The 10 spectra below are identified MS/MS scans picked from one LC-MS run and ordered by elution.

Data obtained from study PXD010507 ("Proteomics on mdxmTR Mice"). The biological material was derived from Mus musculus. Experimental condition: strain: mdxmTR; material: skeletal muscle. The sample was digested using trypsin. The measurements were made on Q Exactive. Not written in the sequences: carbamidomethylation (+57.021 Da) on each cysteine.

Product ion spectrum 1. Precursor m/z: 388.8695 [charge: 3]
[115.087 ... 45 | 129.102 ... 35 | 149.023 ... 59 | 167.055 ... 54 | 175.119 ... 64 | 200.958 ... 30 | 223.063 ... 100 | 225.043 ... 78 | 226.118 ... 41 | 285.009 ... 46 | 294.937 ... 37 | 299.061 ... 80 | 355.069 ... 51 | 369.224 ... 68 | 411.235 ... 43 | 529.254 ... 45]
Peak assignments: y3 369.224; y1 175.119; y4 529.254; b4 411.235; b2-NH3 226.118
Top candidate: KNPAPQCPPR - 0.90
Formula: C49H81N17O14S; Monoisotopic mass: 1163.5870 Da; Intensity explained: 30%

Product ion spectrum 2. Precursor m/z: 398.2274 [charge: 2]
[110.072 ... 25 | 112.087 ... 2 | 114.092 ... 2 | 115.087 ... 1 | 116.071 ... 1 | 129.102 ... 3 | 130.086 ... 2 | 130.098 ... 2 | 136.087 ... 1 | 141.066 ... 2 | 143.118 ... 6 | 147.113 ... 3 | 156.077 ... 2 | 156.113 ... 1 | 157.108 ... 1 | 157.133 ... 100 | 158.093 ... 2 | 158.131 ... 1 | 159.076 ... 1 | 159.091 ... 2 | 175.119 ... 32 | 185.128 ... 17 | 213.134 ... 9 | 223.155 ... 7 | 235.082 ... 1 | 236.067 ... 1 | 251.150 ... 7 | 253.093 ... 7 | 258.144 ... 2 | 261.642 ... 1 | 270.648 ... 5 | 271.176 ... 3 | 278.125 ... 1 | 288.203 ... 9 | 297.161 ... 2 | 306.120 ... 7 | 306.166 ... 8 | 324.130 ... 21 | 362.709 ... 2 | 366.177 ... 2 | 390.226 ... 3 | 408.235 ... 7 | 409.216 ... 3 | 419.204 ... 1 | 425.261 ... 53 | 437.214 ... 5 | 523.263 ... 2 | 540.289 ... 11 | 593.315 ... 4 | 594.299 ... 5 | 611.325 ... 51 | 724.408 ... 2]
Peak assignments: a2 157.133; y3 425.261; y5 611.325; y1 175.119; imm H 110.072; internal-ADH 324.130; b2 185.128; y4 540.289; y2 288.203; y5++ 306.166; internal-HI 251.150; y3-NH3 408.235; internal-HI-CO 223.155; internal-DH 253.093; internal-IADH 437.214; y5-NH3 594.299; y4++ 270.648; y5-H2O 593.315; y2-NH3 271.176; y6 724.408; y1-NH3 158.093; imm R-NH3 112.087; y5-H2O++ 297.161; y4-NH3 523.263; y6++ 362.709; internal-DHI 366.177; y1-H2O 157.108; y4-H2O++ 261.642
Top candidate: AIADHIR - 0.99
Formula: C34H58N12O10; Monoisotopic mass: 794.4399 Da; Intensity explained: 87%

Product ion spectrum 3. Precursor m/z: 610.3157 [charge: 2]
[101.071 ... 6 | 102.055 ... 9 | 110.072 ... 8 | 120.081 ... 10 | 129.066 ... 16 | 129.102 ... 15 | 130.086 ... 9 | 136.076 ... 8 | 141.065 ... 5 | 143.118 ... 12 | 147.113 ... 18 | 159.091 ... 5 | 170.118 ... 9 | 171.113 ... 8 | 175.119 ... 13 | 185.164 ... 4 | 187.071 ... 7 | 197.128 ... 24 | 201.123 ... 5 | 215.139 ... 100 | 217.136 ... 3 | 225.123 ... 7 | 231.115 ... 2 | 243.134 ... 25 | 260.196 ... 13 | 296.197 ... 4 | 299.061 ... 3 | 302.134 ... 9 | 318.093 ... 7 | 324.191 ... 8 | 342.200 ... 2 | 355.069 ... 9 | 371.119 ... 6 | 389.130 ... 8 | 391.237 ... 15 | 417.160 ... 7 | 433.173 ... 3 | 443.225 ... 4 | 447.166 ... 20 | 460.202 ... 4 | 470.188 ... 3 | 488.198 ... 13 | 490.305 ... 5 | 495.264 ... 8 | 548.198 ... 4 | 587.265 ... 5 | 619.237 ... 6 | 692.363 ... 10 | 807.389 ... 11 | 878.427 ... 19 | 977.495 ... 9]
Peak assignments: a2 215.139; b2 243.134; y8 878.427; y1 147.113; y1-H2O 129.102; y3 391.237; y2 260.196; internal-VA-CO 143.118; y7 807.389; y6 692.363; y1-NH3 130.086; a1 102.055; y9 977.495; internal-SDV 302.134; b3-H2O 324.191; internal-VA 171.113; internal-ADSD 389.130; internal-DSD 318.093; internal-DSDV 417.160; b2-H2O 225.123; internal-AD 187.071; y4 490.305; internal-SDVM 433.173; internal-VM 231.115; b3 342.200
Top candidate: EIVADSDVMLK - 0.99
Formula: C52H90N12O19S; Monoisotopic mass: 1218.6166 Da; Intensity explained: 63%

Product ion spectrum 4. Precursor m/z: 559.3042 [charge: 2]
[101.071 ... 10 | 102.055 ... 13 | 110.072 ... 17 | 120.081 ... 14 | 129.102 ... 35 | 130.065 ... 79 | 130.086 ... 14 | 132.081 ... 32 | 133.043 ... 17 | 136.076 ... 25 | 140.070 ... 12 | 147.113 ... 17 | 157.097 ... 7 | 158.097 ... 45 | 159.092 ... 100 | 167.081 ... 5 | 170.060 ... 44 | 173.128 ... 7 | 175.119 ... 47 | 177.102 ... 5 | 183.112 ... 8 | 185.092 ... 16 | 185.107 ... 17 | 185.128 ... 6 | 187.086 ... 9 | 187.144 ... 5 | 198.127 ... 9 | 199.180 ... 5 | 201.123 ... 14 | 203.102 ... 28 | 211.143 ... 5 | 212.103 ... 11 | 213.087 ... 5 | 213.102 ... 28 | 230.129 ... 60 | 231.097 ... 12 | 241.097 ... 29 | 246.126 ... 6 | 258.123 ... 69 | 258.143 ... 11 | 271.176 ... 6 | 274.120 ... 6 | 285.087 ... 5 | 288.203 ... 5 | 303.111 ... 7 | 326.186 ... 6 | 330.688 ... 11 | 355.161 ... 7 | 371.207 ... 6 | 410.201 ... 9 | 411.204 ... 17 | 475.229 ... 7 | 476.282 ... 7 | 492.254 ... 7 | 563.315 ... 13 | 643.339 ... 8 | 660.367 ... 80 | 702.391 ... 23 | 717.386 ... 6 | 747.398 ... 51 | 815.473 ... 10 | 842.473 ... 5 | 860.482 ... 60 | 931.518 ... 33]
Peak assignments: imm W 159.092; y6 660.367; b2 258.123; y8 860.482; a2 230.129; y7 747.398; y1 175.119; y9 931.518; internal-SP 185.092; internal-LS 201.123; y5 563.315; y6++ 330.688; y6-NH3 643.339; internal-LS-H2O 183.112; internal-SP-CO 157.097; y4 476.282; internal-LS-CO 173.128; b3 371.207; internal-AL 185.128; y2-NH3 271.176; y2 288.203; internal-SP-H2O 167.081; y8-H2O 842.473
Top candidate: WALSPSSTLR - 0.99
Formula: C50H80N14O15; Monoisotopic mass: 1116.5928 Da; Intensity explained: 48%

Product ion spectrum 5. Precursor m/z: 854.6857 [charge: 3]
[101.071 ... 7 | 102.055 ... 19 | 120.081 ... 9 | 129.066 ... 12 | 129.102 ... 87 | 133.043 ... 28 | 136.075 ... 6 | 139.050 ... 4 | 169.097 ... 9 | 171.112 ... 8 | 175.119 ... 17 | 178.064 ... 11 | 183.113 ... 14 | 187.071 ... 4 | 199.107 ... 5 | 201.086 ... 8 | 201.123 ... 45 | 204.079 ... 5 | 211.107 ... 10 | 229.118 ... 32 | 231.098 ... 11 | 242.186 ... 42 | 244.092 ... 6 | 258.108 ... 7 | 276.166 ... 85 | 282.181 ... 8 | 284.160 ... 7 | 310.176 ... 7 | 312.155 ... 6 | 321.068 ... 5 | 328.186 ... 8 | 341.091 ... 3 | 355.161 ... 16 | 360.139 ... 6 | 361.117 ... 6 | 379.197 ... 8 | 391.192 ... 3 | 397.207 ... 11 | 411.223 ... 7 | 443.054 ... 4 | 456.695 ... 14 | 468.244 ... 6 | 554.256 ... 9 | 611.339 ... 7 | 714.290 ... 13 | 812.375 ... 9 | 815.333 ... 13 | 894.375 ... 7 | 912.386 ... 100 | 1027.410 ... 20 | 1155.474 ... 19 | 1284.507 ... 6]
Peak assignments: y7 912.386; y2 276.166; a2 201.123; b2 229.118; imm C(cam) 133.043; y8 1027.410; y10 1155.474; a1 102.055; y1 175.119; y7++ 456.695; y6 815.333; y5 714.290; internal-GA 129.066; internal-TE 231.098; b4-H2O 397.207; b2-H2O 211.107; y4 554.256; internal-PT-CO 171.112; internal-AE 201.086; b3 328.186; b3-H2O 310.176; internal-AEG 258.108; y7-H2O 894.375; internal-GA-CO 101.071; b6-H2O 611.339; imm Y 136.075; y11 1284.507; internal-TEE 360.139; internal-CAE 361.117; internal-GAD 244.092; internal-CC 321.068; internal-PT 199.107; internal-EG 187.071; y3 391.192
Top candidate: EVVSLTEECCAEGADPTCYDTR - 0.99
Formula: C102H160N28O43S3; Monoisotopic mass: 2561.0356 Da; Intensity explained: 69%

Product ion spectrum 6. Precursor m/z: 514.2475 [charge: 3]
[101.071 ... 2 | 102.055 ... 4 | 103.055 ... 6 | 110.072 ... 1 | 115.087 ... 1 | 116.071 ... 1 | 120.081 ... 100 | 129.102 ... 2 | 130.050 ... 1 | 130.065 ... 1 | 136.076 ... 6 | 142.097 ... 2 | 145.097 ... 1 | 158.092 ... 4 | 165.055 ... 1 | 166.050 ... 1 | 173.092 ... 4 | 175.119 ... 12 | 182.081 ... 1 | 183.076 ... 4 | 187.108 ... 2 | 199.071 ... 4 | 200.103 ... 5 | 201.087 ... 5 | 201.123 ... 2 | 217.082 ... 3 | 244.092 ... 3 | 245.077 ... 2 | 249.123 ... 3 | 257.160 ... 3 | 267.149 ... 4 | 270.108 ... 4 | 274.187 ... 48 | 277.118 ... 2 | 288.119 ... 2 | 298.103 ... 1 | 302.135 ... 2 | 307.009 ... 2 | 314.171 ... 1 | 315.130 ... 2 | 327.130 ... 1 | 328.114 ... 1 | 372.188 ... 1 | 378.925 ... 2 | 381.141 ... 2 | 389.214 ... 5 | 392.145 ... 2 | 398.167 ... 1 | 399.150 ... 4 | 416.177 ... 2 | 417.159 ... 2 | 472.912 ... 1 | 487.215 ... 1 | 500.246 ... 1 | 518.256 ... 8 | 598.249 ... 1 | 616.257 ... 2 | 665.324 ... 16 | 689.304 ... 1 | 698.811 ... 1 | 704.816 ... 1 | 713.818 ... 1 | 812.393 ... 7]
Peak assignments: imm F 120.081; y2 274.187; y5 665.324; y1 175.119; y4 518.256; y6 812.393; y3 389.214; b2 200.103; internal-AE 201.087; internal-TA 173.092; internal-DTA-H2O 270.108; b2-NH3 183.076; y1-NH3 158.092; internal-DT-H2O 199.071; imm E 102.055; b4-NH3 399.150; internal-FE-CO 249.123; y2-NH3 257.160; internal-QD 244.092; internal-DT 217.082; b3 315.130; internal-FED 392.145; internal-DTAE 417.159; internal-TAE 302.135; imm Q 101.071; internal-DTA 288.119; b4 416.177; b6 616.257; internal-ED 245.077; internal-FE 277.118; y4-H2O 500.246; b6-H2O 598.249; b5 487.215; y3-NH3 372.188; b3-NH3 298.103; b4-H2O 398.167; internal-AEL 314.171; internal-TA-CO 145.097
Top candidate: AQDTAELFFEDVR - 0.99
Formula: C68H101N17O24; Monoisotopic mass: 1539.7205 Da; Intensity explained: 85%

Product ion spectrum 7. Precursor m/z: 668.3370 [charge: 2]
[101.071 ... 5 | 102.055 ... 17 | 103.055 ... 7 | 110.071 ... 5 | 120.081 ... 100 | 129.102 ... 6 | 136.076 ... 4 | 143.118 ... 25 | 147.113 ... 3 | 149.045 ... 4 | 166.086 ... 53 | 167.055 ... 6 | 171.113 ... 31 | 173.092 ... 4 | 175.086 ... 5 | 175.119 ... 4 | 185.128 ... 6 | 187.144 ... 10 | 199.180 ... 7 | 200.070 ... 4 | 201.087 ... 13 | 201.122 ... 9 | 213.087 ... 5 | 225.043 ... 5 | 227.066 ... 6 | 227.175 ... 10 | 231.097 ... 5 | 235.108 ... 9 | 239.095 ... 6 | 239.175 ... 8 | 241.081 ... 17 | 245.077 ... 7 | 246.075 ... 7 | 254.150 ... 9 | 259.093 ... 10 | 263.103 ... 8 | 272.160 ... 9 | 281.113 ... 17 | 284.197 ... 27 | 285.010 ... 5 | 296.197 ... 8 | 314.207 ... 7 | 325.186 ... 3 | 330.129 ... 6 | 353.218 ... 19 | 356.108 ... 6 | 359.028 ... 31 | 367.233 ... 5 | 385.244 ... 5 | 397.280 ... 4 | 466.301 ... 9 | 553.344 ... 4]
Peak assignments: imm F 120.081; y1 166.086; b2 171.113; b3 284.197; a2 143.118; y2 281.113; imm E 102.055; internal-EE-H2O 241.081; internal-AE 201.087; internal-EE 259.093; internal-LL 227.175; internal-LS 201.122; internal-SLA-H2O 254.150; b5-H2O 466.301; internal-SLA 272.160; internal-LLS-H2O 296.197; y2-H2O 263.103; internal-LLS 314.207; internal-ED 245.077; internal-LL-CO 199.180; internal-LA 185.128; internal-ED-H2O 227.066; internal-AEE 330.129; internal-LSLA 385.244; internal-EE-CO 231.097; b4 397.280; internal-AE-CO 173.092
Top candidate: AVLLSLAEEEDF - 0.90
Formula: C60H94N12O22; Monoisotopic mass: 1334.6606 Da; Intensity explained: 71%

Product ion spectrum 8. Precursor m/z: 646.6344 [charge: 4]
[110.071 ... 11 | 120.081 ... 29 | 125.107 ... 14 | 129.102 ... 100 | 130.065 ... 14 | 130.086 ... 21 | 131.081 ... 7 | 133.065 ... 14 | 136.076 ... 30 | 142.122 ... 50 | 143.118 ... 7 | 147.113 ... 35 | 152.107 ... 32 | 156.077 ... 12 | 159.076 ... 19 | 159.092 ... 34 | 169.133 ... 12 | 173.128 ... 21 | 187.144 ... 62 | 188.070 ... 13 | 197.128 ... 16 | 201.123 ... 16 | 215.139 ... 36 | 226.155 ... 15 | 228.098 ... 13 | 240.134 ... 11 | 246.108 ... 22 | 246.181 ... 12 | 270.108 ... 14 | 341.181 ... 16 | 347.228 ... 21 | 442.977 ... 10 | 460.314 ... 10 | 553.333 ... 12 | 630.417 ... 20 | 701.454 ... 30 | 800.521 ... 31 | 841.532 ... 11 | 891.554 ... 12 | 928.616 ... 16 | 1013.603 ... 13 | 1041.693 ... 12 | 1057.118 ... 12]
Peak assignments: y1-H2O 129.102; a2 187.144; b2 215.139; y1 147.113; imm W 159.092; y8 800.521; y7 701.454; internal-TGS 246.108; y1-NH3 130.086; internal-SL-CO 173.128; y3 347.228; y6 630.417; internal-TG 159.076; y9 928.616; b2-H2O 197.128; internal-SL 201.123; b4-H2O 341.181; internal-PK 226.155; internal-TGS-H2O 228.098; y10 1041.693; internal-PKDVI 553.333; y2 246.181; y17++ 891.554; y4 460.314; internal-TG-CO 131.081
Top candidate: LTGSLSGWTSPKDVILKVAGILTVK - 0.90
Formula: C119H203N29O34; Monoisotopic mass: 2582.5047 Da; Intensity explained: 66%

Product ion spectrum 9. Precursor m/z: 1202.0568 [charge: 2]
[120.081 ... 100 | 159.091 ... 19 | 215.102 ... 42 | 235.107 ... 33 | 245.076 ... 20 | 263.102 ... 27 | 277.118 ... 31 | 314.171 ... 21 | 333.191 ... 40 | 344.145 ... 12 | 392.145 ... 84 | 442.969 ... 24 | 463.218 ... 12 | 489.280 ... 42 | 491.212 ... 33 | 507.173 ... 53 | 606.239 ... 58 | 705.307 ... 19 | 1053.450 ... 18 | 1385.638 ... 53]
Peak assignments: imm F 120.081; internal-DFE 392.145; b5 606.239; y12 1385.638; internal-DFED 507.173; y4 489.280; b2 215.102; y2 333.191; b4 491.212; internal-SF 235.107; internal-FE 277.118; internal-DF 263.102; internal-IAE 314.171; internal-ED 245.076; imm W 159.091; b6 705.307; a4 463.218; internal-EDV 344.145
Top candidate: VDFEDVIAEPEGTYSFDGVWK - 0.90
Formula: C111H155N23O37; Monoisotopic mass: 2402.0954 Da; Intensity explained: 94%

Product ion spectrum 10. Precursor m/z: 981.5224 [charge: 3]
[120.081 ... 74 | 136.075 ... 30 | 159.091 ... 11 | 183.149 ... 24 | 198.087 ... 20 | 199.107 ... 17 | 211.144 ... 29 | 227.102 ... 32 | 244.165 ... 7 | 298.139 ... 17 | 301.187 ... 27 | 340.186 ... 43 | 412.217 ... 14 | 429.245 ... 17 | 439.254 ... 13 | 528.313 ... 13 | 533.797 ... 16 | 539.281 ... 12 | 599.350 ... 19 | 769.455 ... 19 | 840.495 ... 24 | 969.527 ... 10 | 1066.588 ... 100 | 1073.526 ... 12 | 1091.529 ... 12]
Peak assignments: y11 1066.588; imm F 120.081; internal-PLE 340.186; internal-PE 227.102; imm Y 136.075; internal-PL 211.144; y3 301.187; y9 840.495; internal-PL-CO 183.149; b3-H2O 198.087; y8 769.455; y6 599.350; internal-PE-CO 199.107; y4 429.245; internal-PEA 298.139; y11++ 533.797; y4-NH3 412.217; y5 528.313; internal-PLEV 439.254; b12 1091.529; internal-PEAGLA 539.281; b12-H2O 1073.526; y10 969.527; y2 244.165
Top candidate: GSALSGASSPLYPLEVSFLPEAGLAVQGPK - 0.90
Formula: C134H212N32O42; Monoisotopic mass: 2941.5437 Da; Intensity explained: 98%